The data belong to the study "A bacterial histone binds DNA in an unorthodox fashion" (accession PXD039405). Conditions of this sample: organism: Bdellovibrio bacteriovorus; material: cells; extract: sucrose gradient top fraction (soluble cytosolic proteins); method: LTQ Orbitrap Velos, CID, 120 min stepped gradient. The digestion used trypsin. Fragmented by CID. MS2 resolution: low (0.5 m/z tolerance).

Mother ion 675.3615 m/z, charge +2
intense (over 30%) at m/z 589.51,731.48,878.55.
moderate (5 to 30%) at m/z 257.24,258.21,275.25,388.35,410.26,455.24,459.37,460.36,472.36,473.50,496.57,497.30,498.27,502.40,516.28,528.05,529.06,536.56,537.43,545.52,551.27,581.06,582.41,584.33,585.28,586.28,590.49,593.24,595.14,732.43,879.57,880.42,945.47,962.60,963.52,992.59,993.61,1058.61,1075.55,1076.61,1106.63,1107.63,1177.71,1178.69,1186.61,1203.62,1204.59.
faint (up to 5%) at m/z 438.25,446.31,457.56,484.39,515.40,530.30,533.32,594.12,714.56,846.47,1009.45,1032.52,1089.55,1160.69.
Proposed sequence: TAANNFSK[Carbamidomethyl]ALQK
ID confidence: moderate, 70%
Close rivals: something unlisted [very low, 30%]
Ions assigned: y2-H2O = 257.24 | y2-NH3 = 258.21 | y2 = 275.25 | y3 = 388.35 | b5-NH3 = 455.24 | y4 = 459.37 | y4 isotope = 460.36 | b5 = 472.36 | y10++ = 589.51 | y6 = 731.48 | y6 isotope = 732.43 | y7 = 878.55 | y7 isotope = 879.57 | b9-NH3 = 945.47 | b9 = 962.60 | b9 isotope = 963.52 | y8 = 992.59 | y8 isotope = 993.61 | b10-NH3 = 1058.61 | b10 = 1075.55 | b10 isotope = 1076.61 | y9-NH3 = 1089.55 | y9 = 1106.63 | y9 isotope = 1107.63 | y10-NH3 = 1160.69 | y10 = 1177.71 | b11-NH3 = 1186.61 | b11 = 1203.62 | b11 isotope = 1204.59